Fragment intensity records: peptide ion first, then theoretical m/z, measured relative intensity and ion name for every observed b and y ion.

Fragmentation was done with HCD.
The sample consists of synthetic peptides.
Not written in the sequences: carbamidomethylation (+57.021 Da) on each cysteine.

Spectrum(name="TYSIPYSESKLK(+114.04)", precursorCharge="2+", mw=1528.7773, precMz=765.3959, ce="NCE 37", masses=[265.118,1065.557,352.150,589.367,502.335,374.240,261.156,968.505,718.409,533.282,1265.674], heights=[100,75,64,35,30,28,26,21,12,7,2], ion=["b2","y8","b3","y4","y3","y2","y1","y7","y5","y8 2+","y10"])

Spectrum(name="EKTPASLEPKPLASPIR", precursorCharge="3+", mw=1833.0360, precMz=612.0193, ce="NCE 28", masses=[738.433,788.956,753.462,359.193,978.609,377.235,258.145,489.808,654.388,689.906,543.325,856.441,1107.652,175.119,472.288,656.409,385.256,610.872,727.398,881.557], heights=[100,53,36,20,19,15,14,11,11,8,7,4,4,3,3,3,2,2,1,1], ion=["y14 2+","y15 2+","y7","b3","y9","y7 2+","b2","y9 2+","y12 2+","y13 2+","y5","b8","y10","y1","y4","y6","y3","y11 2+","b7","y8"])

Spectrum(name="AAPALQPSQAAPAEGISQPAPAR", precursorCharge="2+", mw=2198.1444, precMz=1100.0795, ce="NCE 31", masses=[1647.845,1193.627,1264.664,424.255,311.171,1335.702,552.314,511.299,1775.903,240.134,896.495,343.209,824.426,726.389,1025.537,1029.042,1550.792,175.119,597.317,864.457,935.495,1463.760,639.357], heights=[100,58,21,20,17,15,14,10,9,8,8,6,6,5,5,5,5,3,3,3,3,3,2], ion=["y17","y12","y13","b5","b4","y14","b6","y5","y18","b3","y9","y3","y17 2+","y7","y10","y21 2+","y16","y1","y12 2+","b9","b10","y15","y6"])

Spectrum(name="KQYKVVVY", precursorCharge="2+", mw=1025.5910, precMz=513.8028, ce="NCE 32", masses=[182.081,746.456,281.150,647.388,373.732,548.319,420.224,845.524,324.197,770.445,423.266,257.161,898.503], heights=[100,100,57,54,40,30,22,22,17,16,12,11,6], ion=["y1","b6","y2","b5","b6 2+","b4","b3","b7","b5 2+","y6","b7 2+","b2","y7"])

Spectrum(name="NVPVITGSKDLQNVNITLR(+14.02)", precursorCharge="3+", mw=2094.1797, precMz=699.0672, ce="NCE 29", masses=[941.541,843.481,786.939,630.393,214.119,736.415,893.015,403.266,729.462,1199.674,971.563,516.350,626.848,707.904,189.135,311.171,664.388,1084.647,683.870,1572.870,1471.823], heights=[100,84,48,27,17,16,13,8,7,7,6,5,4,4,3,3,3,3,2,2,1], ion=["y17 2+","y15 2+","y14 2+","y5","b2","y13 2+","y16 2+","y3","y6","y10","y8","y4","b12 2+","y12 2+","y1","b3","y11 2+","y9","b13 2+","y14","y13"])